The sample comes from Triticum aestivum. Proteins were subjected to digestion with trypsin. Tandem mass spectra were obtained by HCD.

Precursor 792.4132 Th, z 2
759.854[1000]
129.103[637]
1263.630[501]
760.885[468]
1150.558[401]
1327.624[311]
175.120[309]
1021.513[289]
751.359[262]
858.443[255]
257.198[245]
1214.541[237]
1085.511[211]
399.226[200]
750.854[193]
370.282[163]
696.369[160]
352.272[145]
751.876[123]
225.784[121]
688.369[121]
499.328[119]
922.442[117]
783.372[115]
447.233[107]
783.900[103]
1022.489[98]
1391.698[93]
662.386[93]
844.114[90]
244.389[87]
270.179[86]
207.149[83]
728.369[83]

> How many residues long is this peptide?
Number of residues: 13.

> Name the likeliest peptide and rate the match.
  KKIEYSM[Oxidation]QLNASR - 99%

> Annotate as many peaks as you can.
175.12 is y1 | 257.20 is b2 | 352.27 is b3-H2O | 370.28 is b3 | 447.23 is y4 | 499.33 is b4 | 662.39 is b5 | 688.37 is y6 | 696.37 is y12-CH4SO(2+) | 728.37 is y12(2+) | 783.90 is prec-NH3(2+) | 858.44 is y8-CH4SO | 922.44 is y8 | 1021.51 is y9-CH4SO | 1085.51 is y9 | 1150.56 is y10-CH4SO | 1214.54 is y10 | 1263.63 is y11-CH4SO | 1327.62 is y11 | 1391.70 is b12-H2O

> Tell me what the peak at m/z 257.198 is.
That's b2 at m/z 257.198, in other words the first 2 residues (KK), charge 1+.

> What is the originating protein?
Vacuolar ATP synthase subunit E (LOC123070264, A0A3B6FRW4), residues 66 to 78; number of other genes with the same peptide: 8.